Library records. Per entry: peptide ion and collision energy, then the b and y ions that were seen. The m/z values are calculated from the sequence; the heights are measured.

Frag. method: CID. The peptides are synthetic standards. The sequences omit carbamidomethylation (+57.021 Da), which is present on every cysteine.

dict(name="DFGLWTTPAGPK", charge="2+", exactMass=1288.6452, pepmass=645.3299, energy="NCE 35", mzs=[857.45, 671.37, 320.12, 619.29, 433.21, 570.32, 469.28, 720.34, 263.10, 1027.56, 514.28, 821.38, 429.23, 587.82, 970.54, 301.19, 485.77, 989.47, 1046.49], intensities=[100, 63, 38, 38, 34, 23, 16, 13, 10, 10, 7, 7, 3, 3, 3, 2, 2, 2, 2], assignment=["y8", "y7", "b3", "b5", "b4", "y6", "y5", "b6", "b2", "y10", "y10 2+", "b7", "y8 2+", "y11 2+", "y9", "y3", "y9 2+", "b9", "b10"])

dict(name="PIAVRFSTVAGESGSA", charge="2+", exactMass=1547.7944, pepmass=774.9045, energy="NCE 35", mzs=[730.38, 971.57, 1042.60, 578.24, 614.84, 658.35, 1228.67, 872.50, 686.86, 507.20, 677.31, 669.84, 684.42, 726.38, 865.39, 1099.63, 537.35, 1012.46, 1168.56, 1338.66, 634.32, 321.14, 450.18, 521.81, 550.32, 1267.63, 381.25, 486.29, 584.78, 282.18, 1315.70, 436.75, 778.36, 1372.72], intensities=[100, 97, 69, 52, 30, 30, 28, 25, 24, 19, 18, 14, 14, 14, 13, 12, 11, 11, 10, 9, 7, 6, 5, 5, 5, 5, 4, 4, 4, 3, 3, 2, 2, 2], assignment=["b15 2+", "b9", "b10", "y7", "b12 2+", "b13 2+", "b12", "b8", "b14 2+", "y6", "y8", "y14 2+", "b6", "y15 2+", "y10", "b11", "b5", "y11", "y12", "y14", "y13 2+", "y4", "y5", "b10 2+", "b11 2+", "y13", "b4", "b9 2+", "y12 2+", "b3", "b13", "b8 2+", "y9", "b14"])

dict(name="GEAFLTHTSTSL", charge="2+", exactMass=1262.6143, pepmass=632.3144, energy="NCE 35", mzs=[566.77, 1045.49, 746.37, 859.45, 539.28, 944.45, 1006.52, 219.13, 518.26, 645.32, 258.11, 756.37, 857.42, 1132.53, 603.80, 405.18, 1077.56, 508.26, 619.31, 320.18, 503.76, 472.73, 523.25, 429.21, 187.07, 407.21, 430.23, 378.69], intensities=[100, 82, 78, 78, 61, 42, 35, 32, 25, 24, 21, 21, 21, 19, 18, 17, 17, 15, 15, 11, 10, 8, 8, 7, 4, 4, 4, 3], assignment=["b11 2+", "b10", "y7", "y8", "y10 2+", "b9", "y9", "y2", "b5", "y6", "b3", "b7", "b8", "b11", "y11 2+", "b4", "y10", "y5", "b6", "y3", "y9 2+", "b9 2+", "b10 2+", "b8 2+", "b2", "y4", "y8 2+", "b7 2+"])

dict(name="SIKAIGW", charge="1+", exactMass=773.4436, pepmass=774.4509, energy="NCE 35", mzs=[513.34, 570.36, 400.26, 574.33, 329.22, 446.24, 262.12, 375.20], intensities=[100, 48, 47, 32, 7, 4, 3, 1], assignment=["b5", "b6", "b4", "y5", "b3", "y4", "y2", "y3"])

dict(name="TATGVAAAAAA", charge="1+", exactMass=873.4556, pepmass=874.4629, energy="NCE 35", mzs=[785.42, 714.38, 643.34, 572.30, 445.24, 501.27, 544.31, 702.38], intensities=[100, 48, 16, 4, 2, 2, 2, 2], assignment=["b10", "b9", "b8", "b7", "y6", "b6", "y7", "y9"])

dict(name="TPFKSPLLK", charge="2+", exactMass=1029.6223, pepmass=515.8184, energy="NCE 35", mzs=[465.29, 416.77, 557.37, 832.53, 685.46, 884.52, 771.44, 474.27, 346.18, 470.33, 260.20, 199.11, 561.30, 373.28, 442.77, 147.11, 929.58, 386.22, 343.23], intensities=[100, 91, 65, 50, 45, 42, 17, 16, 15, 13, 9, 8, 5, 4, 4, 3, 3, 2, 1], assignment=["y8 2+", "y7 2+", "y5", "y7", "y6", "b8", "b7", "b4", "b3", "y4", "y2", "b2", "b5", "y3", "b8 2+", "y1", "y8", "b7 2+", "y6 2+"])

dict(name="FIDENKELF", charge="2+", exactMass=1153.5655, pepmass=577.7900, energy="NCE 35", mzs=[894.42, 989.49, 876.41, 495.25, 261.16, 279.17, 166.09, 650.35, 779.39, 376.19, 438.71, 505.23, 504.26, 747.37, 408.21, 536.31, 619.27, 390.20, 1007.50, 447.71], intensities=[100, 99, 41, 33, 24, 13, 12, 12, 10, 9, 6, 6, 5, 5, 4, 4, 4, 3, 3, 1], assignment=["y7", "b8", "b7", "b8 2+", "b2", "y2", "y1", "y5", "y6", "b3", "b7 2+", "b4", "y8 2+", "b6", "y3", "y4", "b5", "y6 2+", "y8", "y7 2+"])

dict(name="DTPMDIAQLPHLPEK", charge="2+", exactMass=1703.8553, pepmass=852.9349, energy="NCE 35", mzs=[744.90, 720.40, 1032.58, 1332.66, 985.47, 373.21, 795.42, 833.49, 961.55, 1145.67, 1260.69, 486.29, 673.29, 1219.58, 630.85, 872.38, 623.35, 560.20, 1391.74, 1488.79, 1558.76, 445.18, 696.37, 779.88], intensities=[100, 62, 38, 35, 24, 23, 23, 22, 14, 13, 8, 7, 7, 6, 4, 4, 3, 2, 2, 2, 2, 1, 1, 1], assignment=["y13 2+", "y6", "y9", "b12", "b9", "y3", "y14 2+", "y7", "y8", "y10", "y11", "y4", "b6", "b11", "y11 2+", "b8", "y5", "b5", "y12", "y13", "b14", "b4", "y12 2+", "b14 2+"])

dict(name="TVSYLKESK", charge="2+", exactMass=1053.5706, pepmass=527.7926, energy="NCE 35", mzs=[854.46, 427.73, 821.44, 234.14, 201.12, 767.43, 604.37, 491.28, 477.27, 363.19, 288.16, 692.40, 908.47, 564.30], intensities=[100, 58, 43, 25, 14, 12, 9, 7, 6, 4, 3, 3, 3, 2], assignment=["y7", "y7 2+", "b7", "y2", "b2", "y6", "y5", "y4", "y8 2+", "y3", "b3", "b6", "b8", "b5"])

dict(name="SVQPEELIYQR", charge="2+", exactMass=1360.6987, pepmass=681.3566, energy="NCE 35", mzs=[1047.55, 588.31, 579.32, 466.24, 315.17, 524.28, 896.47, 692.41, 303.18, 783.39, 1175.61, 670.30, 821.45, 1187.59, 541.26, 950.49, 1059.54], intensities=[100, 60, 44, 30, 19, 9, 7, 6, 4, 4, 4, 3, 2, 2, 1, 1, 1], assignment=["y8", "y9 2+", "y4", "y3", "b3", "y8 2+", "b8", "y5", "y2", "b7", "y9", "b6", "y6", "b10", "b5", "y7", "b9"])

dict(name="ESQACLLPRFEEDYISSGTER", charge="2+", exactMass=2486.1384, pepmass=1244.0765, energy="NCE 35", mzs=[912.44, 1575.71, 1179.56, 1027.47, 1156.51, 1331.64, 1460.68, 1432.62, 843.39, 1738.77, 1851.86, 1072.01, 636.29, 899.93, 956.48, 1036.49, 1055.53, 1136.04, 1285.55, 462.23, 549.26, 749.38, 1202.60, 1685.78, 1938.89], intensities=[100, 75, 40, 14, 12, 10, 9, 7, 5, 5, 5, 4, 3, 3, 3, 3, 3, 3, 3, 2, 2, 2, 2, 2, 2], assignment=["y8", "b13", "y20 2+", "y9", "y10", "b11", "b12", "y12", "y14 2+", "b14", "b15", "y18 2+", "y6", "y15 2+", "y16 2+", "y17 2+", "b9", "y19 2+", "y11", "y4", "y5", "y7", "b10", "y14", "b16"])

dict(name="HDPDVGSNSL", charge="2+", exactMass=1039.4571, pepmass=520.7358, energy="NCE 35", mzs=[455.19, 564.24, 477.23, 822.34, 465.17, 909.37, 576.30, 708.29, 219.13, 333.18, 621.26, 420.21, 253.09, 282.62, 411.67], intensities=[100, 44, 35, 22, 19, 18, 12, 12, 9, 7, 7, 6, 3, 3, 1], assignment=["b9 2+", "b5", "y5", "b8", "b4", "b9", "y6", "b7", "y2", "y3", "b6", "y4", "b2", "b5 2+", "b8 2+"])

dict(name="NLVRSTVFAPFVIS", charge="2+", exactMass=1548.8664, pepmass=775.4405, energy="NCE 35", mzs=[722.92, 988.56, 666.38, 562.32, 917.52, 616.84, 633.36, 1331.75, 1232.68, 671.38, 543.31, 661.88, 483.30, 879.50, 1067.58, 1223.68, 318.20, 494.78, 570.34, 1322.75], intensities=[100, 75, 71, 46, 30, 18, 17, 10, 6, 5, 4, 4, 3, 2, 2, 2, 1, 1, 1, 1], assignment=["b13 2+", "b9", "b12 2+", "y5", "b8", "b11 2+", "y6", "b12", "b11", "b6", "b10 2+", "y12 2+", "b4", "y8", "y10", "y11", "y3", "b9 2+", "b5", "y12"])